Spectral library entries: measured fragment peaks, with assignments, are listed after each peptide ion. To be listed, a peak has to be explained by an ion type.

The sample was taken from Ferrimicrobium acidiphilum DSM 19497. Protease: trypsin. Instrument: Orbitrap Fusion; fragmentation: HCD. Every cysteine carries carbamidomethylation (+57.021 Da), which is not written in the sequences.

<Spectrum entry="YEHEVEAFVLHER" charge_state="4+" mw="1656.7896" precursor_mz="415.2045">
<moz>175.118 191.118 219.114 221.114 249.098 267.109 277.657 304.162 327.191 396.149 400.727 430.175 436.244 441.222 491.762 500.765 554.307 559.218 653.378 658.285 800.442 858.364 871.487</moz>
<rel>11.4 11.1 11.3 12.2 13.7 14.3 25.5 13.0 14.6 8.1 20.8 17.7 11.6 69.0 16.0 11.8 100.0 21.9 41.1 10.7 14.4 9.4 7.8</rel>
<annotation>"y1" "AF-28 internal" "AF internal" "y3(2+)" "EH-18 internal" "EH internal" "y4(2+)" "y2" "y5(2+)" "EHE internal" "y6(2+)" "b3" "y7(2+)" "y3" "y8-18(2+)" "y8(2+)" "y4" "b4" "y5" "b5" "y6" "b7" "y7"</annotation>
</Spectrum>
P(correct): 99%

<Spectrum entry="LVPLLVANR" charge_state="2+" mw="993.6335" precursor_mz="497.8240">
<moz>175.121 185.164 391.748 459.268 572.353 685.432 782.493</moz>
<rel>13.5 17.5 49.0 31.3 86.4 23.6 100.0</rel>
<annotation>"y1" "a2" "y7(2+)" "y4" "y5" "y6" "y7"</annotation>
</Spectrum>
P(correct): 99%

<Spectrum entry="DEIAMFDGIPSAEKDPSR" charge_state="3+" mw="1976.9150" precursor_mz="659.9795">
<moz>217.081 245.076 262.149 358.161 359.202 429.198 493.749 636.313 709.849 775.372 810.890 867.434 889.429 986.490</moz>
<rel>15.7 45.6 14.5 21.4 28.9 14.4 34.0 14.0 37.7 37.9 51.3 13.6 9.9 100.0</rel>
<annotation>"a2" "b2" "y2" "b3" "y3" "b4" "y9(2+)" "y12(2+)" "y13(2+)" "y14(2+)" "y15(2+)" "y16(2+)" "y8" "y9"</annotation>
</Spectrum>
P(correct): 99%